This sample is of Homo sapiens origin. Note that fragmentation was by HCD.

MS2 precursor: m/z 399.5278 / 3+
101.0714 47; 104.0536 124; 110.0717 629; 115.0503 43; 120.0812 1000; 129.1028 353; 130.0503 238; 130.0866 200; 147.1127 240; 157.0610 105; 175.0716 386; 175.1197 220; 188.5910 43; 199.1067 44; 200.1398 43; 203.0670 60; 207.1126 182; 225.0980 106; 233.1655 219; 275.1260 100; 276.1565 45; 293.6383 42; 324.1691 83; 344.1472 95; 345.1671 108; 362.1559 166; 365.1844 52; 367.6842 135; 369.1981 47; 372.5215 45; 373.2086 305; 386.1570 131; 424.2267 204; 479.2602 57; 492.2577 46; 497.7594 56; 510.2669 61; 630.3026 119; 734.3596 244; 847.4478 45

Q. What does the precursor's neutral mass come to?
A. (m/z − 1.00728) × 3 = 1195.562 Da.

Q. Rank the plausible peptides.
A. DSFLSHHPEK (very high)

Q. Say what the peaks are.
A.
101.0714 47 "unassigned"; 104.0536 124 "unassigned"; 110.0717 629 "immonium H"; 115.0503 43 "unassigned"; 120.0812 1000 "immonium F"; 129.1028 353 "y1-H2O"; 130.0503 238 "unassigned"; 130.0866 200 "y1-NH3"; 147.1127 240 "y1"; 157.0610 105 "unassigned"; 175.0716 386 "a2"; 175.1197 220 "unassigned"; 188.5910 43 "unassigned"; 199.1067 44 "unassigned"; 200.1398 43 "unassigned"; 203.0670 60 "b2"; 207.1126 182 "unassigned"; 225.0980 106 "internal SH"; 233.1655 219 "unassigned"; 275.1260 100 "internal HH"; 276.1565 45 "y2"; 293.6383 42 "unassigned"; 324.1691 83 "y5^2+"; 344.1472 95 "internal SHH-H2O"; 345.1671 108 "unassigned"; 362.1559 166 "internal SHH"; 365.1844 52 "unassigned"; 367.6842 135 "y6^2+"; 369.1981 47 "unassigned"; 372.5215 45 "unassigned"; 373.2086 305 "y3"; 386.1570 131 "unassigned"; 424.2267 204 "y7^2+"; 479.2602 57 "unassigned"; 492.2577 46 "y4-H2O"; 497.7594 56 "y8^2+"; 510.2669 61 "y4"; 630.3026 119 "y5-NH3"; 734.3596 244 "y6"; 847.4478 45 "y7"

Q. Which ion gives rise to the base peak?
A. m/z 120.0812 is labelled immonium F, which refers to the immonium ion of phenylalanine.

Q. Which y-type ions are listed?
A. y1, y2, y3, y4, y5, y6, y7 and y8.

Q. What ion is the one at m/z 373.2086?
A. m/z 373.2086 is due to y3, that is, the last 3 residues (PEK), charge 1+.

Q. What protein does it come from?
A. Platelet-derived growth factor receptor alpha (PDGFRA, P16234), residues 691 to 700.